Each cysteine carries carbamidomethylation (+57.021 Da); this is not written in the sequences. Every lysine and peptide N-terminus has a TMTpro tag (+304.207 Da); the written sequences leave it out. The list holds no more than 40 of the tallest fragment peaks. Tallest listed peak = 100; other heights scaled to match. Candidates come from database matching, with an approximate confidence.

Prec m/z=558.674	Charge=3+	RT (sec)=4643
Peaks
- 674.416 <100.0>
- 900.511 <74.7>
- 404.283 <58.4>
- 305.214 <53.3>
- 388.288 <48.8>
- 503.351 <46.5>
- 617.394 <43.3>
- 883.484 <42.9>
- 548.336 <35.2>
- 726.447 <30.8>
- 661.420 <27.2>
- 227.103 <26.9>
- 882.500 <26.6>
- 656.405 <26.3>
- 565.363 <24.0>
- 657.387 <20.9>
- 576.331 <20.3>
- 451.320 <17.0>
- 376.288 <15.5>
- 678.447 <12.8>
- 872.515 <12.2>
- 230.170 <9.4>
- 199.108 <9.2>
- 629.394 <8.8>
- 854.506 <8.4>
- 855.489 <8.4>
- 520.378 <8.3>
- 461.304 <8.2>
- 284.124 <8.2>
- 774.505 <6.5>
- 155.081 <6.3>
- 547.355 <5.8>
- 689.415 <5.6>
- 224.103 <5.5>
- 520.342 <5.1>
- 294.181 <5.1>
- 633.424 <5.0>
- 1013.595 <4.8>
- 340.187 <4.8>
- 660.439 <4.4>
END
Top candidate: VVNGPEILN[Ammonia-loss]K
Confidence: 50%
Alternative assignments: anything else 50%
Observed mass: 1673.000 Da
Identified fragments: 674.416 = b4, 900.511 = b6, 404.283 = b1, 305.214 = tag ion, 503.351 = b2, 617.394 = b3, 883.484 = b6-NH3, 548.336 = y2, 661.420 = y3, 227.103 = int(PE), 882.500 = b6-H2O, 656.405 = b4-H2O, 657.387 = b4-NH3, 451.320 = y1, 376.288 = a1, 872.515 = a6, 199.108 = int(PE-CO), 284.124 = int(GPE), 774.505 = y4, 155.081 = int(GP), 1013.595 = b7, 340.187 = int(PEI)

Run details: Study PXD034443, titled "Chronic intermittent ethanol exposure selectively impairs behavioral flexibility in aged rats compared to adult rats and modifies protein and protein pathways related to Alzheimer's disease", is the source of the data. Source organism: Rattus norvegicus. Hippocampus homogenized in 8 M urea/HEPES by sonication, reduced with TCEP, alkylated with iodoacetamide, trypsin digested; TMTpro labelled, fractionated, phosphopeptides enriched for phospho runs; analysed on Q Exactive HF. Conditions of this sample: material: hippocampus; time: young adult (8 weeks old at start); tmt mix: ethanol gavage and water gavage rats; fraction: 8. Digestion was done with trypsin. The mass spectrometer was Q Exactive HF.